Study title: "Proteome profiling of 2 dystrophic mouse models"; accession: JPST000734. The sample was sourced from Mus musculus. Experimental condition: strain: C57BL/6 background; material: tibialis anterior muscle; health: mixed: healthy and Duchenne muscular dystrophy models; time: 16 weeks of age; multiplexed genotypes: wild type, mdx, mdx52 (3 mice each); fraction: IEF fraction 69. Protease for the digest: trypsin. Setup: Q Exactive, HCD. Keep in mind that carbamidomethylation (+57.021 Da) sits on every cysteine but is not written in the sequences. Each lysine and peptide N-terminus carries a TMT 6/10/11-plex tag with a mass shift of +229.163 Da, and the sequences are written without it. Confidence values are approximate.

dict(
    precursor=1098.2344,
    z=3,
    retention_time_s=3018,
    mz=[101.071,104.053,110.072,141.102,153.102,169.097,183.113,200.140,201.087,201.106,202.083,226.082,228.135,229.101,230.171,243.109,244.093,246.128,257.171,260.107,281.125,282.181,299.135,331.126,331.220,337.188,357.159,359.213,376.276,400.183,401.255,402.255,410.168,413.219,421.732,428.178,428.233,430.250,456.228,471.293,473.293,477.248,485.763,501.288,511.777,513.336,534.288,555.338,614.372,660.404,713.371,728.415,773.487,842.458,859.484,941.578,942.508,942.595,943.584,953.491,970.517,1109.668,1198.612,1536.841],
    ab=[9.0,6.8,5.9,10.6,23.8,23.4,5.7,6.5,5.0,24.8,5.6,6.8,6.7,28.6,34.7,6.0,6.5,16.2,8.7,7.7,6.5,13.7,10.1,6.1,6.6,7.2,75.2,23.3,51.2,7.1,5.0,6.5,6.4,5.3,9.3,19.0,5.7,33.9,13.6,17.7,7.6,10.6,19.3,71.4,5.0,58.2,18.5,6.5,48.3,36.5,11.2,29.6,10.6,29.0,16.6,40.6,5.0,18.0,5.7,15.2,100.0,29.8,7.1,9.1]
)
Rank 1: EAALNNQPMQVMAEPSNEPAPALFHK
Chance of being right: 99%
PTMs: only the fixed ones; Chemical formula: C139[13C]8H232N36[15N]2O43S2; Error: +0.8 ppm; Bond coverage: 15 of 25; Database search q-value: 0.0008; Order not fixed by the main ion series: P8-M9, Q10-E14, P15-E18, P19-A20, P21-A22
Peaks accounted for: 101.07 -> imm. Q; 104.05 -> imm. M; 110.07 -> imm. H; 141.10 -> internal PA-28; 169.10 -> internal PA; 200.14 -> internal LN-28; 201.09 -> internal AE; 201.11 -> internal PM-28; 202.08 -> internal SN; 226.08 -> internal NE-18; 228.14 -> internal LN; 229.10 -> internal PM; 230.17 -> tag ion; 243.11 -> internal NQ; 244.09 -> internal NE; 257.17 -> y2(2+); 260.11 -> internal MQ; 281.13 -> internal PSN-18; 282.18 -> internal PAL; 299.14 -> internal PSN; 331.13 -> internal SNE; 331.22 -> a1; 337.19 -> internal PAPA; 357.16 -> internal QPM; 359.21 -> b1; 376.28 -> y1; 402.26 -> a2; 428.18 -> internal EPSN; 430.25 -> b2; 456.23 -> internal PMQV; 471.29 -> y6(2+); 473.29 -> a3; 501.29 -> b3; 513.34 -> y2; 555.34 -> y8(2+); 614.37 -> b4; 660.40 -> y3; 728.42 -> b5; 773.49 -> y4; 842.46 -> b6; 941.58 -> y6; 953.49 -> b7-17; 970.52 -> b7; 1109.67 -> y8; 1198.61 -> b9; 1536.84 -> y12